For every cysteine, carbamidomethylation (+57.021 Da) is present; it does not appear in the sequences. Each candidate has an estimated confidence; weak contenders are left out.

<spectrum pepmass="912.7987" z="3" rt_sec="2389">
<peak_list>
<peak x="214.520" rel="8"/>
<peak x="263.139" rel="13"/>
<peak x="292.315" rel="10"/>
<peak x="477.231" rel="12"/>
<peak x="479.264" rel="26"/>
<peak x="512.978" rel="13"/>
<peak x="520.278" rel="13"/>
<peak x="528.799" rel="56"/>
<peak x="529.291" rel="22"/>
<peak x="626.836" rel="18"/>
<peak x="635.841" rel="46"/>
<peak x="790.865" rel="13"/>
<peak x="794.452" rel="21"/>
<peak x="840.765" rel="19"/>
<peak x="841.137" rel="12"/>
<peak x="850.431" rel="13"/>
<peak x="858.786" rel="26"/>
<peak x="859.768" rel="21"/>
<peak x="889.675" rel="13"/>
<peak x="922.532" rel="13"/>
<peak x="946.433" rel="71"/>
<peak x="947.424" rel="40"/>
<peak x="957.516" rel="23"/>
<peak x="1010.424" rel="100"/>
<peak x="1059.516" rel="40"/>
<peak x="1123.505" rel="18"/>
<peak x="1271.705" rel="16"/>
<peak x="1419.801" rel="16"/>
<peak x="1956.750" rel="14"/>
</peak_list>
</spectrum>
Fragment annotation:
1010.42  y8
1123.51  y9
794.45  b7
957.52  b8
479.26  b8²⁺
528.80  b9²⁺
635.84  b11²⁺
946.43  y8-CH4SO
1059.52  y9-CH4SO
520.28  b9-NH3²⁺
626.84  b11-H2O²⁺
263.14  internal VY
477.23  internal YVVD
Likeliest peptide: QERPLAVYVVDMVLLPEEM(+15.99)FGER
Confidence: probable
Modifications: oxidation on M19
Molecular formula: C122H194N30O37S2
Monoisotopic mass: 2735.3663 Da
Error: +2.9 ppm
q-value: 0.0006
Precursor neutral mass: 2735.374 Da
Order taken from the database: Q1-V7, V10-D11, M12-L14, P16-R23

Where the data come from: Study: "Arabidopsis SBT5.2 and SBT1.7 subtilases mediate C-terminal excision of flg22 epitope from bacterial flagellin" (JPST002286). Sample conditions: organism: Arabidopsis thaliana; strain: Columbia; material: native 2D gel piece of submerged culture medium; genotype: wild type; medium: B5 liquid medium with 1% sucrose; extract: in-gel Lys-C/trypsin digest. Digestion protease: trypsin. The instrument was Q Exactive, and the fragmentation method was HCD.